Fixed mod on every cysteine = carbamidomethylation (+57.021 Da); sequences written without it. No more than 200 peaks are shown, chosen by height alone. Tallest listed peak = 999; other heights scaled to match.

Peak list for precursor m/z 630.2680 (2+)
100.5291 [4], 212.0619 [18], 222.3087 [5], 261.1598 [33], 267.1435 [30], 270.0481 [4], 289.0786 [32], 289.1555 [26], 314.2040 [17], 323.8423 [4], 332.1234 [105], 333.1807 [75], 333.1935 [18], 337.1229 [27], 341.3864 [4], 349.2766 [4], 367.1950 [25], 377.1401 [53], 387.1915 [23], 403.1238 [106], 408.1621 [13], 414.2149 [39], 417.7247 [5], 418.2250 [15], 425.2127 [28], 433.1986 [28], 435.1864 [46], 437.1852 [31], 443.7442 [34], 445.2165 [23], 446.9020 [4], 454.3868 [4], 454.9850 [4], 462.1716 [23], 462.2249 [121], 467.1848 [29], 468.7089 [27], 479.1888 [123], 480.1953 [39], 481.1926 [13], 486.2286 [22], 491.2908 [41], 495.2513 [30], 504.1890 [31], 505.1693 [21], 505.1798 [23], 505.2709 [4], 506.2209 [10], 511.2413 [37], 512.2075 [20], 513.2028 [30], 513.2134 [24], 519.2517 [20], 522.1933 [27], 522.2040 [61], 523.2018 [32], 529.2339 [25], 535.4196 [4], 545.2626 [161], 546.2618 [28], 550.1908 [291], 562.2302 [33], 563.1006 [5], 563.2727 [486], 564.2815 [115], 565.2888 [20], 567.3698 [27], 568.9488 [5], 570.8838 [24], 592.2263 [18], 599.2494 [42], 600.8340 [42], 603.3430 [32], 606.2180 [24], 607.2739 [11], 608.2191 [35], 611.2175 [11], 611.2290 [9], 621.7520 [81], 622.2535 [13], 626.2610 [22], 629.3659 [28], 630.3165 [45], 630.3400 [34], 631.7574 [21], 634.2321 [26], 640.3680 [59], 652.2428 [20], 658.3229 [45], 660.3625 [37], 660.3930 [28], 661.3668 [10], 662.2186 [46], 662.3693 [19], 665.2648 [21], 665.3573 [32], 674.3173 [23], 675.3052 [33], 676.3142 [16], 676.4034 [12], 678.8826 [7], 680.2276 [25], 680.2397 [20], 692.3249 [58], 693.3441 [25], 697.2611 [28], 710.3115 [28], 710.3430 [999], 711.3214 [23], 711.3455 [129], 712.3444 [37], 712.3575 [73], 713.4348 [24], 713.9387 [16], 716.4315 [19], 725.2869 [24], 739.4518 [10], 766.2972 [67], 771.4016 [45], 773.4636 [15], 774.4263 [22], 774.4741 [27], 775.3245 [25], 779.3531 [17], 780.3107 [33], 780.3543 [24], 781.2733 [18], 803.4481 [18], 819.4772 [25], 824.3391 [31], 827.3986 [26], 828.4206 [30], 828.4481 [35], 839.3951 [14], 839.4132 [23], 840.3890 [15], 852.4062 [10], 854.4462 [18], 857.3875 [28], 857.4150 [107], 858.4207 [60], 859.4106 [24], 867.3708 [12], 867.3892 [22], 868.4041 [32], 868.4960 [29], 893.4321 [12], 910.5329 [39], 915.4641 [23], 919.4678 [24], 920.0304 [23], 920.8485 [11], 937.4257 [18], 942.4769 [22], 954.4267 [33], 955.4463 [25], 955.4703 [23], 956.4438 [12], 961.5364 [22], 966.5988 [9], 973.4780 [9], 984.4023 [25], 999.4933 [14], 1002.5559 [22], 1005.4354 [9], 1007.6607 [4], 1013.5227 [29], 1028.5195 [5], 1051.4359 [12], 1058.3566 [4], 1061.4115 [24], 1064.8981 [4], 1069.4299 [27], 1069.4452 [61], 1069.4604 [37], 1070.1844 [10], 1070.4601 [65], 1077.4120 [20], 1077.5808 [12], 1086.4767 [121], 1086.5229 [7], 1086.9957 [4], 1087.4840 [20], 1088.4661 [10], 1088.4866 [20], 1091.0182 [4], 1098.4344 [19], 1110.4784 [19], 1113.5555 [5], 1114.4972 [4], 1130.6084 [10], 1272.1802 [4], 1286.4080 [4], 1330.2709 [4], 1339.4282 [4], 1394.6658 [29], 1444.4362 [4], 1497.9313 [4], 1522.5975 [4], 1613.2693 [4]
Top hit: [+42.0106]-MDNFFTEGTR
How sure: 99%
Precursor mass error: -5.9 ppm | Cleavages seen: 7 of 9 | From protein: Unconventional myosin-X (MYO10, Q9HD67) | Protein's organism: Homo sapiens | Residues whose order the peaks leave open: G8-R10
Peaks accounted for: {"710.3430": "y6", "563.2727": "y5", "550.1908": "b4", "545.2626": "y5-H2O", "711.3455": "y6 M+1", "1086.4767": "y9", "462.2249": "y4", "564.2815": "y5 M+1", "857.4150": "y7", "403.1238": "b3", "621.7520": "p-NH3²⁺", "333.1807": "y3", "858.4207": "y7 M+1", "692.3249": "y6-H2O", "377.1401": "int DNF", "435.1864": "int FTEG", "1069.4604": "y9-NH3", "712.3444": "y6 M+2", "954.4267": "y8-NH3", "289.0786": "b2", "546.2618": "y5-H2O M+1", "697.2611": "b5", "522.1933": "a4", "680.2276": "b5-NH3", "486.2286": "y8²⁺", "565.2888": "y5 M+2", "1087.4840": "y9 M+1", "1088.4866": "y9 M+2", "781.2733": "b6-NH3", "840.3890": "y7-NH3", "839.3951": "y7-H2O", "622.2535": "p-NH3²⁺ M+1"}
Another precursor seems to contribute: HPYFYAPELLYYANK [z=3] - y4 495.2513, y6 771.4016, b8 1005.4354, y8 1013.5227, b11 1394.6658

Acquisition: The origin of the sample is Homo sapiens. Immunoprecipitation coupled to mass spectrometry was used to find proteins interacting with Golm1 (GP73). A high-affinity anti-Golm1 monoclonal antibody or control IgG was used to pull down proteins from human cell line lysates, and proteins enriched in or exclusive to the Golm1 pull-down were considered putative partners. The sample: strain: NCI-H295R; treatment: control IgG pull-down; extract: immunoprecipitation. For digestion, trypsin was used. The mass spectrometer used for acquisition was Bruker Daltonics timsTOF series.